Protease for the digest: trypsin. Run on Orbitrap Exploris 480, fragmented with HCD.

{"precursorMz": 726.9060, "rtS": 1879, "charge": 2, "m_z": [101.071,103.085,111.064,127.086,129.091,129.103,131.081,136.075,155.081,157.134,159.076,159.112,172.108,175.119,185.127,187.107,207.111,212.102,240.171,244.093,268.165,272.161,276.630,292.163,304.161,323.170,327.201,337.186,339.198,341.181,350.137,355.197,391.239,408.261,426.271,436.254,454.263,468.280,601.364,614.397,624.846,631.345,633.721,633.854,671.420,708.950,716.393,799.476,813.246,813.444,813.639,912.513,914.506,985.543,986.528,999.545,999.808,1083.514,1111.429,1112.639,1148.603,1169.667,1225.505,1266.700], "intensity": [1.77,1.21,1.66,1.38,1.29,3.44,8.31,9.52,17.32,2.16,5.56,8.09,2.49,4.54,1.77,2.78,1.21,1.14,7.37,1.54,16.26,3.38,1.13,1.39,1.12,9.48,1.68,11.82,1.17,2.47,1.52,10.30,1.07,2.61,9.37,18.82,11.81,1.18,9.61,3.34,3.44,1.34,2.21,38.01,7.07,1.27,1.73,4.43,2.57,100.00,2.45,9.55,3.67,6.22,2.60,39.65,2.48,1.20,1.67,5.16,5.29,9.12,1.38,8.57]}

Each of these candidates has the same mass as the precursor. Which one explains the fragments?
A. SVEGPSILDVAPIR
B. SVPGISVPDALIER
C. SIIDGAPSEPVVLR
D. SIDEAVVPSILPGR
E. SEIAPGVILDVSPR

SVPGISVPDALIER, option B.

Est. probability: 0.99
Fragment assignments: int. PG-CO = 127.086 | int. PG = 155.081 | int. AL-CO = 157.134 | a2 = 159.112 | y1 = 175.119 | int. AL = 185.127 | b2 = 187.107 | int. PGI = 268.165 | y2 = 304.161 | b4-H2O = 323.170 | b4 = 341.181 | int. PGIS = 355.197 | a5 = 426.271 | b5-H2O = 436.254 | b5 = 454.263 | y5 = 601.364 | y12-H2O²⁺ = 624.846 | y12²⁺ = 633.854 | y6 = 716.393 | y7 = 813.444 | y8 = 912.513 | y9 = 999.545 | y10 = 1112.639 | y12 = 1266.700
Probable co-eluting peptide: SALANAENNHNMDPEKLYIDQIYADQGPTLKR (5+), giving b2 = 159.076 | b3 = 272.161 | y5 = 614.397 | y6 = 671.420 | y7 = 799.476 | y8 = 914.506 | y9 = 985.543 | y10 = 1148.603